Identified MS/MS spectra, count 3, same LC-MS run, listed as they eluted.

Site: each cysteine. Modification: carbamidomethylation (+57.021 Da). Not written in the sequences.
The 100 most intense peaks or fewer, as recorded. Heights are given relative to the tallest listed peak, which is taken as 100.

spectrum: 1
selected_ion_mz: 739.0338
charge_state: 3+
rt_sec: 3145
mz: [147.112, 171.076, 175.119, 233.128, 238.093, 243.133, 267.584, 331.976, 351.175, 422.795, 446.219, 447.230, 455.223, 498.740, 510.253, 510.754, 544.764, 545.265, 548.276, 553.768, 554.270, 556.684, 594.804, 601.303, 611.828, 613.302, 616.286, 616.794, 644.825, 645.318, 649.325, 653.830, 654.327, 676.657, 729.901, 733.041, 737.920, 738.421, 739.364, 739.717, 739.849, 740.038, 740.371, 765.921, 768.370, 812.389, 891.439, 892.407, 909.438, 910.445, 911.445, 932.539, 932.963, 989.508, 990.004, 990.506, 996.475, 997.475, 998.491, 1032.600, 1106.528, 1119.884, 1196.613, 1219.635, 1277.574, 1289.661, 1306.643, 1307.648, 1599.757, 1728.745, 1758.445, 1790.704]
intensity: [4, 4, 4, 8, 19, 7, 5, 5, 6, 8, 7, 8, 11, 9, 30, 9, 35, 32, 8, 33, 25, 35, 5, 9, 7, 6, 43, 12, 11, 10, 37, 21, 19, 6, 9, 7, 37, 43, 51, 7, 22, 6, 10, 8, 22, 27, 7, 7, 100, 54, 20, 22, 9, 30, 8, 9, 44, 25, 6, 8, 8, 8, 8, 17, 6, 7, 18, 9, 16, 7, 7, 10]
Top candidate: (+43.01)-GHLSRPEAQSLSPYTTSANR 99%
Marked peaks: 175.119 y_1, 238.093 b_2, 351.175 b_3, 446.219 b_8²⁺, 447.230 y_4, 455.223 y_8²⁺, 498.740 y_9²⁺, 510.253 b_9²⁺, 510.754 b_9²⁺+i, 544.764 b_10-H2O²⁺, 545.265 b_10-H2O²⁺+i, 548.276 y_5, 553.768 b_10²⁺, 554.270 b_10²⁺+i, 601.303 b_11-H2O²⁺, 644.825 b_12-H2O²⁺, 645.318 b_12-NH3²⁺, 649.325 y_6, 653.830 b_12²⁺, 654.327 b_12²⁺+i, 733.041 prec-H2O³⁺, 812.389 y_7, 891.439 b_8, 892.407 y_8-NH3, 909.438 y_8, 910.445 y_8+i, 911.445 y_8+2i, 932.963 y_17²⁺, 989.508 y_18²⁺, 990.004 y_18²⁺+i, 990.506 y_18²⁺+2i, 996.475 y_9, 997.475 y_9+i, 1106.528 b_10, 1219.635 b_11, 1306.643 b_12, 1307.648 b_12+i

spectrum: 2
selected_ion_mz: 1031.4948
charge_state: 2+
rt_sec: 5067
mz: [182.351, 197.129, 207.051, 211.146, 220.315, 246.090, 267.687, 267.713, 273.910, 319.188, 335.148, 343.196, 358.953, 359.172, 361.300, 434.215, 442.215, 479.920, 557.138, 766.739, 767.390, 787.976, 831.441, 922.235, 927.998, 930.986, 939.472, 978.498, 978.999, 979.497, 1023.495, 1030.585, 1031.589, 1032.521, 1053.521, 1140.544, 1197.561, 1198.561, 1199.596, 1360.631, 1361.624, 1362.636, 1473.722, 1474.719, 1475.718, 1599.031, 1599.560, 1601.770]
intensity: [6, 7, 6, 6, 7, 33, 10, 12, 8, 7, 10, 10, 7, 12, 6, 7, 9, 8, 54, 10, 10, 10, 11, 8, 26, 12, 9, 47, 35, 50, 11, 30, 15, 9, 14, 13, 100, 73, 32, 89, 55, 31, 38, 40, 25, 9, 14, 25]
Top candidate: MNLTQLYGSNTAGYIVCR isolated at M+1 90%
Marked peaks: 246.090 b_2, 335.148 y_2, 343.196 internal LTQ, 359.172 b_3, 434.215 y_3, 442.215 b_4-H2O, 767.390 y_6, 939.472 y_8, 1053.521 y_9, 1140.544 y_10, 1197.561 y_11, 1198.561 y_11+i, 1360.631 y_12, 1361.624 y_12+i, 1362.636 y_12+2i, 1473.722 y_13, 1474.719 y_13+i, 1475.718 y_13+2i, 1601.770 y_14

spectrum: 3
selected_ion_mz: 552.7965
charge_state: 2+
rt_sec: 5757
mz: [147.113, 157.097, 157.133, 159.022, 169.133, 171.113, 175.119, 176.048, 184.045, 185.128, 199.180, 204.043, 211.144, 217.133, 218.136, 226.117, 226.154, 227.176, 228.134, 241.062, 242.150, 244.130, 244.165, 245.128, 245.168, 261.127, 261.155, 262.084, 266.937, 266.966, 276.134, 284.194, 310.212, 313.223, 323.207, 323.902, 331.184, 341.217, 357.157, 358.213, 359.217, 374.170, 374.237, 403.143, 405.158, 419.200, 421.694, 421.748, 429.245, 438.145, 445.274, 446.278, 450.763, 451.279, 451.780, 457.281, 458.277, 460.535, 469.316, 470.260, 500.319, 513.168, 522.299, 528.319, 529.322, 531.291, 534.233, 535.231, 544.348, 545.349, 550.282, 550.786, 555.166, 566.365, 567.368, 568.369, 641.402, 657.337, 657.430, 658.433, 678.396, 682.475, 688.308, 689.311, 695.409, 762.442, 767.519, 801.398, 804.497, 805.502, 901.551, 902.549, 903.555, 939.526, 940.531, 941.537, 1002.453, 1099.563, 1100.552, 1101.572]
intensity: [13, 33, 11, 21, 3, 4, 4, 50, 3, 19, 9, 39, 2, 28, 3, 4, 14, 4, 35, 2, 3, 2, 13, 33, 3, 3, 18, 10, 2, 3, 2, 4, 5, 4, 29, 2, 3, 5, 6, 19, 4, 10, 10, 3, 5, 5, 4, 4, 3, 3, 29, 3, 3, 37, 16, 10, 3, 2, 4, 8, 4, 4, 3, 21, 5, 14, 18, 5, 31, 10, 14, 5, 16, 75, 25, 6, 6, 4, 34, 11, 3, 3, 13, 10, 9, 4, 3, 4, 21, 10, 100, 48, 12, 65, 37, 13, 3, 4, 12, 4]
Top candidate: (+43.01)-CPFIVALNK 99%
Marked peaks: 147.113 y_1, 176.048 a_1, 204.043 b_1, 244.130 y_2-NH3, 261.155 y_2, 284.194 internal IVA, 358.213 internal PFI, 359.217 internal PFI+i, 374.237 y_3, 445.274 y_4, 446.278 y_4+i, 451.279 y_8²⁺, 451.780 y_8²⁺+i, 457.281 internal PFIV, 528.319 internal PFIVA, 529.322 internal PFIVA+i, 544.348 y_5, 545.349 y_5+i, 641.402 internal PFIVAL, 657.430 y_6, 658.433 y_6+i, 804.497 y_7, 805.502 y_7+i, 901.551 y_8, 902.549 y_8+i, 903.555 y_8+2i

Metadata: The sample derives from Homo sapiens. The peptides result from digestion with trypsin. Fragmentation: HCD.